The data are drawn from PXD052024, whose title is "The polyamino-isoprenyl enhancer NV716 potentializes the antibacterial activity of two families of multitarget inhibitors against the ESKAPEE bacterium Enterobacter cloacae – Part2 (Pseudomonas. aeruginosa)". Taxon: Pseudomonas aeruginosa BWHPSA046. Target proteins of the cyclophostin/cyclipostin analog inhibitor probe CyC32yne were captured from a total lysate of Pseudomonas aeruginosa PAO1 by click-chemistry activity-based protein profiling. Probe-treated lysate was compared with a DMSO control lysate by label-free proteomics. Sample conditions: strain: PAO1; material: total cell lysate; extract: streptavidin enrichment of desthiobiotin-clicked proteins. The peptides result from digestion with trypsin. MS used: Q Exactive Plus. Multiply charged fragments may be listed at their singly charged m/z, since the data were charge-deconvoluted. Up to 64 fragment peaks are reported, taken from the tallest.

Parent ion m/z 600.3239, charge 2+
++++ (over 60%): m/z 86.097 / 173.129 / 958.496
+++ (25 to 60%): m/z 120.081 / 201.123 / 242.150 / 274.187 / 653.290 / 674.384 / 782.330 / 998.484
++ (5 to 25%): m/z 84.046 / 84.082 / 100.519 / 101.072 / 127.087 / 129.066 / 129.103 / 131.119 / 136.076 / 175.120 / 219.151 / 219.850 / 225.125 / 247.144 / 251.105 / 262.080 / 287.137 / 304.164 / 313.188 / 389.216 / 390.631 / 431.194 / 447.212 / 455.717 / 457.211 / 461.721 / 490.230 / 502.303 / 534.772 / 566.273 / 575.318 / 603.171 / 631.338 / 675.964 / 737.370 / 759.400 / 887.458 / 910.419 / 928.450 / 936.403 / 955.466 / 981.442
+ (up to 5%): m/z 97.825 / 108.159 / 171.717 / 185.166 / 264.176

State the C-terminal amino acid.
Residue: arginine (R).

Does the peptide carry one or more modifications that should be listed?
The answer is no.

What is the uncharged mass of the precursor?
Neutral mass = 2 × (m/z − 1.00728) = 1198.633 Da.

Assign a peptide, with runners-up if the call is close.
#1 IQAQQEIDVR	near certain

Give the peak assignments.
[(958.496, "y8"), (86.097, "imm(L/I)"), (242.150, "b2"), (274.187, "y2"), (175.120, "y1"), (101.072, "imm(Q)"), (534.772, "y9-H2O²⁺"), (887.458, "y7"), (759.400, "y6"), (225.125, "b2-NH3"), (389.216, "y3"), (313.188, "b3"), (631.338, "y5"), (502.303, "y4"), (84.046, "imm(E-H2O)")]